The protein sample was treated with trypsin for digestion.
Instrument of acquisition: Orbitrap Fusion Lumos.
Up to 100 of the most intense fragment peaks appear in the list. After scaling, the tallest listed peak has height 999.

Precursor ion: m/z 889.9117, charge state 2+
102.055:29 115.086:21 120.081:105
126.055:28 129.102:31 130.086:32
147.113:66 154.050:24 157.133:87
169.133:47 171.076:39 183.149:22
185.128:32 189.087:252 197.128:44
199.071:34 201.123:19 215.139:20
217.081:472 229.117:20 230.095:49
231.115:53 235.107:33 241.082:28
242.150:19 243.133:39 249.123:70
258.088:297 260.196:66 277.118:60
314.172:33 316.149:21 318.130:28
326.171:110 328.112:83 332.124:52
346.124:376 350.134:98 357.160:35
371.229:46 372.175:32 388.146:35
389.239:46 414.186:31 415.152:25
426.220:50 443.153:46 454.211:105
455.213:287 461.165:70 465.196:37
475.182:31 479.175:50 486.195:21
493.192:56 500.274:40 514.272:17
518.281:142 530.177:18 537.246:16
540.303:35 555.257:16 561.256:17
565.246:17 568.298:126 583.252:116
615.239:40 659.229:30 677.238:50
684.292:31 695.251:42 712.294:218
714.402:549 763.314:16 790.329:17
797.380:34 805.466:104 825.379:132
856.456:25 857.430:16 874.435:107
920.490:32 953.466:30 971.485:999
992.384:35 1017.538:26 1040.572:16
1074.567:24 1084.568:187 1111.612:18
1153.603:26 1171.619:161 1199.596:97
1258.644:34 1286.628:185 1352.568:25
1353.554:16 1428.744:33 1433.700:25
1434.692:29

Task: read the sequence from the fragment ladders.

Precursor m/z 889.9117, charge 2+, neutral mass 1777.809 Da.

The y-ion series, read from the C-terminus, with a start of 19.018 (water plus a proton):
y1 147.113: +128.095 = K
y2 260.196: +113.083 = L/I
y3 389.239: +129.043 = E
y4 518.281: +129.042 = E
y6 714.402: +196.121 = a gap, perhaps P + V
y7 874.435: +160.033 = C(+57.02)
y8 971.485: +97.050 = P
y9 1084.568: +113.083 = L/I
y10 1199.596: +115.028 = D
y11 1286.628: +87.032 = S
y12 1433.700: +147.072 = F
From the last y ion up to MH+: 345.12 = residues left unassigned

b series, read from the N-terminus, beginning at a proton (1.007):
b2 217.081: +216.074 = a gap, perhaps D + T, or E + S
b3 346.124: +129.043 = E
b4 493.192: +147.068 = F
b6 695.251: +202.059 = a gap, perhaps A + M, or D + S

Partial sequence: <216.074>EFSDLPC[Carbamidomethyl]<196.121>EELK. Any L could be I.

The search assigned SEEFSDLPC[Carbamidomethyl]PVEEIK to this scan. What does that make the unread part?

The gap of 216.074 is SE, calculated 216.075.
The gap of 196.121 is PV, calculated 196.121.
Total: 1777.808 Da calculated, 1777.809 Da from the precursor.

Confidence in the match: 99%
Interpreted peaks: 102.055 (immonium E) | 120.081 (immonium F) | 129.102 (y1-H2O) | 130.086 (y1-NH3) | 147.113 (y1) | 169.133 (int. PV-CO) | 189.087 (a2) | 197.128 (int. PV) | 199.071 (b2-H2O) | 201.123 (int. DL-CO) | 215.139 (int. EI-CO) | 217.081 (b2) | 229.117 (int. DL) | 230.095 (int. PC[Carbamidomethyl]-CO) | 235.107 (int. FS) | 243.133 (int. EI) | 249.123 (int. EF-CO) | 258.088 (int. PC[Carbamidomethyl]) | 260.196 (y2) | 277.118 (int. EF) | 316.149 (int. SDL) | 318.130 (a3) | 326.171 (int. DLP) | 328.112 (b3-H2O) | 332.124 (int. FSD-H2O) | 346.124 (b3) | 350.134 (int. FSD) | 357.160 (int. C[Carbamidomethyl]PV) | 371.229 (y3-H2O) | 372.175 (int. EEI) | 389.239 (y3) | 454.211 (int. PC[Carbamidomethyl]PV) | 455.213 (int. PVEE) | 465.196 (a4) | 475.182 (b4-H2O) | 479.175 (int. EFSD) | 493.192 (b4) | 500.274 (y4-H2O) | 518.281 (y4) | 568.298 (int. PVEEI) | 583.252 (int. PC[Carbamidomethyl]PVE) | 677.238 (b6-H2O) | 695.251 (b6) | 712.294 (int. PC[Carbamidomethyl]PVEE) | 714.402 (y6) | 790.329 (b7-H2O) | 874.435 (y7) | 953.466 (y8-H2O) | 971.485 (y8) | 1084.568 (y9) | 1199.596 (y10) | 1286.628 (y11) | 1433.700 (y12) | 1434.692 (y12 13C)